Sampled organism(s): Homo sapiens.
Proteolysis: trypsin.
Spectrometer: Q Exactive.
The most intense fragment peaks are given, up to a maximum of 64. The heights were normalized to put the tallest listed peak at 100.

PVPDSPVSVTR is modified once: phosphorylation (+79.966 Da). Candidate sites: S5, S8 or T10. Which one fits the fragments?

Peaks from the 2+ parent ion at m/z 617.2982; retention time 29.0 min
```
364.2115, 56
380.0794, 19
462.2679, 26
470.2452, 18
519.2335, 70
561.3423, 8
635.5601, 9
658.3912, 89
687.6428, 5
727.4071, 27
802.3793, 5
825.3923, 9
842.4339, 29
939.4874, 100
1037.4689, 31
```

The modification lies on S5, hence PVPDS[+79.9663]PVSVTR. On the basis of y4 at 462.2679, y5 at 561.3423 and y6 at 658.3912, the site that fits is S5, not S8. The signal assigned to y4 at 462.2679, y5 at 561.3423 and y6 at 658.3912 is compatible with S5 and not with T10.

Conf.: 0.99
Peak labels: y7-H3PO4++ 364.2115 | y4 462.2679 | y9-H3PO4++ 470.2452 | y9++ 519.2335 | y5 561.3423 | y6 658.3912 | y7-H3PO4 727.4071 | y7 825.3923 | y8-H3PO4 842.4339 | y9-H3PO4 939.4874 | y9 1037.4689